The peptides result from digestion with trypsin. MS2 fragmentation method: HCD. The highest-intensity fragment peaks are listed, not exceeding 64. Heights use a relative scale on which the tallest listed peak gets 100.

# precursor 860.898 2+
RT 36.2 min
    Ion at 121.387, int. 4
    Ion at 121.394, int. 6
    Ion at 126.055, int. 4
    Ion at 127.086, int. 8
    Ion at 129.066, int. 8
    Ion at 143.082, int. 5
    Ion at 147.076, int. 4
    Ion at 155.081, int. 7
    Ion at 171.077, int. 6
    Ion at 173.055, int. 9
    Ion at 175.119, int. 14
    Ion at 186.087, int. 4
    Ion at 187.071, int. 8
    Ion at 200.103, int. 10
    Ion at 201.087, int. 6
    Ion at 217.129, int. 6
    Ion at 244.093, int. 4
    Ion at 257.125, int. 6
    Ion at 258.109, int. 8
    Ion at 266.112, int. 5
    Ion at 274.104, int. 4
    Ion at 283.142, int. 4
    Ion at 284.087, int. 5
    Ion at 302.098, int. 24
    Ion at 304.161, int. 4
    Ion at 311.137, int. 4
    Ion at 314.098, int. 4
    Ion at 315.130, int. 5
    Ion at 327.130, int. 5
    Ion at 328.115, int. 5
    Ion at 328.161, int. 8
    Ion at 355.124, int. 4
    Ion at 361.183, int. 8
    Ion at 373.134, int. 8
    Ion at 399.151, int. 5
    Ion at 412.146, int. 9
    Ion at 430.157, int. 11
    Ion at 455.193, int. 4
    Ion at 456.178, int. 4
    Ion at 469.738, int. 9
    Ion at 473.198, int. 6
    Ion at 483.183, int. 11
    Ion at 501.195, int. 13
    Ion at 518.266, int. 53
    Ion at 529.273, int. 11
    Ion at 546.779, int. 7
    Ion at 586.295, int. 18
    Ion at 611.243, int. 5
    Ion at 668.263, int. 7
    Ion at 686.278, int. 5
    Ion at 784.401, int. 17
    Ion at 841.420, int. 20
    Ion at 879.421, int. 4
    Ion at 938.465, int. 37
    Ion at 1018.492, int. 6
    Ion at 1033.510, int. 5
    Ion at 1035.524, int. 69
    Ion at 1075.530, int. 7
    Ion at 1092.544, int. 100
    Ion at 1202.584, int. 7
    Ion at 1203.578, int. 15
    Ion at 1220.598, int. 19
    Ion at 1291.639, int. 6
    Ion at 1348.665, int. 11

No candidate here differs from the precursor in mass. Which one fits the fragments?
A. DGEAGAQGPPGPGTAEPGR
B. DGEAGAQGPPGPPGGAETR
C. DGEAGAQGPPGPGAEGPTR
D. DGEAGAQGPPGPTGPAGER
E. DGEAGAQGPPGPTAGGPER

D
b and y ions with a match: 19 for A, 18 for B, 18 for C, 22 for D and 20 for E.

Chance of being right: 0.99
Ion assignments:
y1	175.12
y2	304.16
y3	361.18
y5	529.27
y6	586.30
y8	784.40
y9	841.42
y10	938.47
y10(2+)	469.74
y11	1035.52
y11(2+)	518.27
y12	1092.54
y12(2+)	546.78
y13	1220.60
y14	1291.64
y15	1348.67
b2	173.06
b3	302.10
b4	373.13
b5	430.16
b6	501.20
b8	686.28
y11-17	1018.49
y12-17	1075.53
y13-18	1202.58
y13-17	1203.58
b3-18	284.09
b4-18	355.12
b5-18	412.15
b6-18	483.18
b7-18	611.24
b8-18	668.26
a3	274.10
a6	473.20
int(GP-28)	127.09
int(AG)	129.07
int(GP)	155.08
int(QG)	186.09
int(GE)	187.07
int(AQ)	200.10
int(EA)	201.09
int(GAQ)	257.13
int(GEA)	258.11
int(QGP)	283.14
int(GEAG)	315.13
int(AGAQ)	328.16